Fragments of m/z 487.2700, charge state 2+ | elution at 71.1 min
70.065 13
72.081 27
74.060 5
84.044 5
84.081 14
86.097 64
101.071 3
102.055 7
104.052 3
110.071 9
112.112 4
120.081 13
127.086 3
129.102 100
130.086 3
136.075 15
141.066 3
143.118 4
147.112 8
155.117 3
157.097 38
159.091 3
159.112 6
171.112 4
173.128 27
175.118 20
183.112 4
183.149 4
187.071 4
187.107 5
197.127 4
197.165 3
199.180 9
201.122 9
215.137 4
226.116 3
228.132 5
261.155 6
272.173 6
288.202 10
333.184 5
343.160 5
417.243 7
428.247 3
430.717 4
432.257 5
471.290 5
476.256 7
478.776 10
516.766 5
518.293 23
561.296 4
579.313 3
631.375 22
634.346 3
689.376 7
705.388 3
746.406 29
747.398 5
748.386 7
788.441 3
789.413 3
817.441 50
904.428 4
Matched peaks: 72.08 [imm. V], 74.06 [imm. T], 84.04 [imm. E-H2O], 86.10 [imm. L/I], 102.06 [imm. E], 129.10 [a2], 143.12 [internal VA-CO], 157.10 [b2], 171.11 [internal VA], 175.12 [y1], 187.07 [internal AD], 197.13 [internal LT-H2O], 215.14 [internal LT], 228.13 [b3], 288.20 [y2], 343.16 [b4], 417.24 [y3], 518.29 [y4], 631.38 [y5], 746.41 [y6], 817.44 [y7]
Plausible peptides: {"GVADLTELR": "very high, 99%"}
Chemical formula: C41H72N12O15; Calculated mass: 972.5240 Da; Bonds covered: 7 of 8; Observed mass: 972.525 Da

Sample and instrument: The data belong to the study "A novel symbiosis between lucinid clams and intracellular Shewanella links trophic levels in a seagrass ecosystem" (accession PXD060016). Digested with trypsin. The measurements used Q Exactive HF as the mass spectrometer and HCD for fragmentation.